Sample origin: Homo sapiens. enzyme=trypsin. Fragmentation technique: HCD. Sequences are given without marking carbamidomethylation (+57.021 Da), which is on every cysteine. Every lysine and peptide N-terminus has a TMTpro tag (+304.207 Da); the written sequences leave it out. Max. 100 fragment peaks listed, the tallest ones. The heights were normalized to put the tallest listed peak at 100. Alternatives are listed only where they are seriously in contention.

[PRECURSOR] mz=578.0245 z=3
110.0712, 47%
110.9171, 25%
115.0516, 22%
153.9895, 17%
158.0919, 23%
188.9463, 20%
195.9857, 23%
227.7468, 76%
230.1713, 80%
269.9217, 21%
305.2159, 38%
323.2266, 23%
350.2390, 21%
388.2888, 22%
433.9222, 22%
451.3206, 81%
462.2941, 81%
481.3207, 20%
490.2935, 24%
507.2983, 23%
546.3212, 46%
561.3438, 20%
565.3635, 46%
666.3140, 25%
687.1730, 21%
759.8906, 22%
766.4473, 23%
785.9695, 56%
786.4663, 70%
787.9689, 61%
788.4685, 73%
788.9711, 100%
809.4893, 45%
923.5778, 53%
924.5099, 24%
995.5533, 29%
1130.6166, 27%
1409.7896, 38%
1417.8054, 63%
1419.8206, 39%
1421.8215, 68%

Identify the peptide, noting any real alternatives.
KADMINK [98%]

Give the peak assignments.
305.2159: intact tag, 451.3206: y1, 462.2941: b3 2+, 565.3635: y2, 809.4893: y4, 923.5778: b3, 924.5099: y5, 995.5533: y6

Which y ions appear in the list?
y1, y2, y4, y5 and y6.